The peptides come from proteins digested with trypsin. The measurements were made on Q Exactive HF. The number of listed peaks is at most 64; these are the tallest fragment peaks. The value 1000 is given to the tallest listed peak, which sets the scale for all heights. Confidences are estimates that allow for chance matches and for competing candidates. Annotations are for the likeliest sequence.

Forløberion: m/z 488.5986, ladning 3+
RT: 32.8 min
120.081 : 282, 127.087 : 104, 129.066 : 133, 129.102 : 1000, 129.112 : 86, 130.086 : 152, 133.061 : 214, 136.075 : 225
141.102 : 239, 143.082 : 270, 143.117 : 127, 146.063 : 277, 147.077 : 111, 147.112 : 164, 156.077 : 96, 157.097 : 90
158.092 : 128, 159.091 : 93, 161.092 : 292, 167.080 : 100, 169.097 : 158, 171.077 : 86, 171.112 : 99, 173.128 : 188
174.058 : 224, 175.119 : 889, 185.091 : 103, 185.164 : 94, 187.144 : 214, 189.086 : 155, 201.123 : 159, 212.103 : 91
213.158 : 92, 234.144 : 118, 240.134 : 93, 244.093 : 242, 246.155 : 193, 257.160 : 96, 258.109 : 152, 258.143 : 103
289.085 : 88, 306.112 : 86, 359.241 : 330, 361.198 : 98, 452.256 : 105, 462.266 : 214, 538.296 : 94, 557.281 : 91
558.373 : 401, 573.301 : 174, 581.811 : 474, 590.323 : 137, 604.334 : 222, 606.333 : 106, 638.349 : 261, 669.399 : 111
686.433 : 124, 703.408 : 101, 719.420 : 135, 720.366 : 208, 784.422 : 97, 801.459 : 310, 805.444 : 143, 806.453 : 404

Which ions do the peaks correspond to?
175.12 [y1 +R]; 462.27 [y4 +TSV]; 590.32 [y5 +Q]; 703.41 [y6 +I]; 538.30 [y9²⁺ +SRE]; 581.81 [y10²⁺ +S]; 638.35 [y11²⁺ +I]; 189.09 [b2 +ST]; 158.09 [y1-NH3]; 257.16 [y2-NH3]; 573.30 [y5-NH3]; 171.08 [b2-H2O]; 161.09 [a2]; 129.11 [imm(R)]

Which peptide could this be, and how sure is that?
STISSREIQTSVR, probability 99%

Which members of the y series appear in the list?
y1, y4, y5, y6, y9, y10 and y11.